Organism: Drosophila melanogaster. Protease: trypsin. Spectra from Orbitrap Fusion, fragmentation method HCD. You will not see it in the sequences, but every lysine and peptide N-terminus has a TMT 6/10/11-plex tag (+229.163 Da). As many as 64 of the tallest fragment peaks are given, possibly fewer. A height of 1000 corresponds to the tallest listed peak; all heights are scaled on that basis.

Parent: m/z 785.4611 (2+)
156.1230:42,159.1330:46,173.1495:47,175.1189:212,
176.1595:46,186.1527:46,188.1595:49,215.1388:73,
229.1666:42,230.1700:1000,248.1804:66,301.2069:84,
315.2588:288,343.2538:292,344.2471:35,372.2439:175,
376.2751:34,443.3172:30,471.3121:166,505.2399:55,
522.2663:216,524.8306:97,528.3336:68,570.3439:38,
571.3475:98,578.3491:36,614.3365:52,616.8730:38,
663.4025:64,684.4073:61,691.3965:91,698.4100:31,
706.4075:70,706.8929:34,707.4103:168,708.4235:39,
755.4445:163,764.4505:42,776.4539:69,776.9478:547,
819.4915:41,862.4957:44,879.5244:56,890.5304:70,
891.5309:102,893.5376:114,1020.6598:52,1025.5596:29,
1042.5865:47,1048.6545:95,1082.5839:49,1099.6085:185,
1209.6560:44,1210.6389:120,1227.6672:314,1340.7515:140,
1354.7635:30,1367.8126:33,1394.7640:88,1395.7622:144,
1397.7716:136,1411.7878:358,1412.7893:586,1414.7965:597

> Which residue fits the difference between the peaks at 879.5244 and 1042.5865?
The match is tyrosine (Y): gap 163.0621, residue mass 163.0633.

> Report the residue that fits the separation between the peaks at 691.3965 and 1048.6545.
Here the gap is 357.2580, a match for lysine (K) with a TMT 6/10/11-plex tag with its residue mass of 357.2579.

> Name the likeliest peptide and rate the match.
IQGYKPSYR 99%

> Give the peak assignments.
175.1189 = y1 | 522.2663 = y4 | 879.5244 = y5 | 1042.5865 = y6 | 1099.6085 = y7 | 1227.6672 = y8 | 614.3365 = y8++ | 343.2538 = b1 | 471.3121 = b2 | 528.3336 = b3 | 691.3965 = b4 | 1048.6545 = b5 | 524.8306 = b5++ | 616.8730 = b7++ | 698.4100 = b8++ | 505.2399 = y4-NH3 | 862.4957 = y5-NH3 | 1025.5596 = y6-NH3 | 1082.5839 = y7-NH3 | 1209.6560 = y8-H2O | 1210.6389 = y8-NH3 | 315.2588 = a1 | 443.3172 = a2 | 663.4025 = a4 | 1020.6598 = a5 | 776.4539 = precursor-H2O++ | 776.9478 = precursor-NH3++ | 578.3491 = int GYK | 706.4075 = int QGYK | 230.1700 = intact tag

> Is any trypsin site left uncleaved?
None were missed.

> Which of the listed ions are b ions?
b1, b2, b3, b4, b5, b7 and b8.

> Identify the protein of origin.
LD23856p (FBgn 33734, Q7K4T8), residues 65 to 73.

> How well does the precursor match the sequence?
The m/z calculates to 785.4613, so the error is -0.3 ppm.